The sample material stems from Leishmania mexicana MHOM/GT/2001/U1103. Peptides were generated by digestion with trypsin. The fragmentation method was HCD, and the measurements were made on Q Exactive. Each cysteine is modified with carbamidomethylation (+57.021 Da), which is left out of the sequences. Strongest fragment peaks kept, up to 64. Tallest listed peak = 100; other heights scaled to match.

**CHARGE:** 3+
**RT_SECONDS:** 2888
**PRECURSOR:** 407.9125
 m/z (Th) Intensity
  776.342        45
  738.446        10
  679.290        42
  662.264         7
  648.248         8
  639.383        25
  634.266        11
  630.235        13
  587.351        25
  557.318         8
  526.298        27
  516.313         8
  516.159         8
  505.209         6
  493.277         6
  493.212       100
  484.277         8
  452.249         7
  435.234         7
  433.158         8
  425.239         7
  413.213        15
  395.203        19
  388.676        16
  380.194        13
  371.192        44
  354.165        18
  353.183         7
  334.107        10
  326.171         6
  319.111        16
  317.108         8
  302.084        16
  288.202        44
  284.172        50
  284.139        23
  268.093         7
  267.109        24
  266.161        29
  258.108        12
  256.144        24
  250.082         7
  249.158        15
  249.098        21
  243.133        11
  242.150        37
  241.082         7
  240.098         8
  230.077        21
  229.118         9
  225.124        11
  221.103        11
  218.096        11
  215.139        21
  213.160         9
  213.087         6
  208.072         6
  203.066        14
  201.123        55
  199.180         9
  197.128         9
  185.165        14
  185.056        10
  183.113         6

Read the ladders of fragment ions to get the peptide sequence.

The precursor at m/z 407.9125 with charge 3+ has a neutral mass of 1220.716 Da.

For the y series, read from the C-terminus and start from water plus a proton (19.018):
y2 284.172: +265.154 = possibly H + K (order not shown)
y3 413.213: +129.041 = E
y4 526.298: +113.085 = L/I
y5 639.383: +113.085 = L/I
y6 738.446: +99.063 = V
Delta mass, final y ion to intact peptide (MH+): 483.28 = a gap, left open

b ladder, starting at 1.007 for a proton, read from the N-terminus:
b2 242.150: +241.143 = possibly L/I + Q (order not shown)
b3 371.192: +129.042 = E
b4 484.277: +113.085 = L/I

Combined: <241.143>ELVLLE<265.154>. These steps give only the mass of each gap. L stands for leucine or isoleucine, which have the same mass.

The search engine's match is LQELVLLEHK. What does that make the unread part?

The gap of 241.143 is LQ, calculated 241.143.
The gap of 265.154 is HK, calculated 265.154.
Calculated mass 1220.713 Da; observed 1220.716 Da.

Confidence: confident, 99%
Fragment ions: 284.17: y2, 413.21: y3, 526.30: y4, 639.38: y5, 738.45: y6, 242.15: b2, 371.19: b3, 484.28: b4, 266.16: y2-H2O, 395.20: y3-H2O, 225.12: b2-NH3, 353.18: b3-H2O, 354.17: b3-NH3, 380.19: internal LEH, 493.28: internal LLEH